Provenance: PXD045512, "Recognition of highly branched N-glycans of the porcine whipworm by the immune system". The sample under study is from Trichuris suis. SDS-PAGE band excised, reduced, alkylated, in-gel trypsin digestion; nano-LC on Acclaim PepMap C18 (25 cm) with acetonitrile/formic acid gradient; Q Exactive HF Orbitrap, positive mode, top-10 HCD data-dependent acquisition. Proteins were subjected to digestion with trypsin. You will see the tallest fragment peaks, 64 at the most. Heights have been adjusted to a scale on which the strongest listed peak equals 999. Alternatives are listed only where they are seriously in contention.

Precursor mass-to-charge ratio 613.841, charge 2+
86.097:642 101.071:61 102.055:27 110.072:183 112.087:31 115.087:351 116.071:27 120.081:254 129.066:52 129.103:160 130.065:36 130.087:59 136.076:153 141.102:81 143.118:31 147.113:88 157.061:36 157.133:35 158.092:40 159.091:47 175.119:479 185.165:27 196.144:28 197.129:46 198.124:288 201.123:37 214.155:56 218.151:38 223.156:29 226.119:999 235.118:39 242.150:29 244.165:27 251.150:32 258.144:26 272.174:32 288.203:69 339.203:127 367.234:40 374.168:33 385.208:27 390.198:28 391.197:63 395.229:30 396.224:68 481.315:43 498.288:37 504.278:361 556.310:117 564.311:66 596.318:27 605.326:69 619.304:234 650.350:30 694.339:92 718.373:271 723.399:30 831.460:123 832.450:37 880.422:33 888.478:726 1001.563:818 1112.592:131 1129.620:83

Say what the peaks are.
86.097	immonium L/I
101.071	immonium Q
112.087	immonium R-NH3
158.092	y1-NH3
175.119	y1
198.124	a2
214.155	int(QL-CO)
226.119	b2
242.150	int(QL)
339.203	b3
374.168	y3-NH3
385.208	int(GLVD)
391.197	y3
396.224	b4
504.278	y4
556.310	y10-H2O^2
605.326	precursor-NH3^2
619.304	y5
718.373	y6
723.399	b7
831.460	y7
888.478	y8
1001.563	y9
1112.592	y10-NH3
1129.620	y10

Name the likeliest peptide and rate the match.
PQLGLVDITDR 0.99

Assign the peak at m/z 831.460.
m/z 831.460 is due to y7, that is, the last 7 residues (LVDITDR), charge 1+.

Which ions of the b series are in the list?
b2, b3, b4 and b7.

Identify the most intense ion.
mz=226.119; ion=b2; description=the first 2 residues (PQ), charge 1+

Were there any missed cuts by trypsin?
None.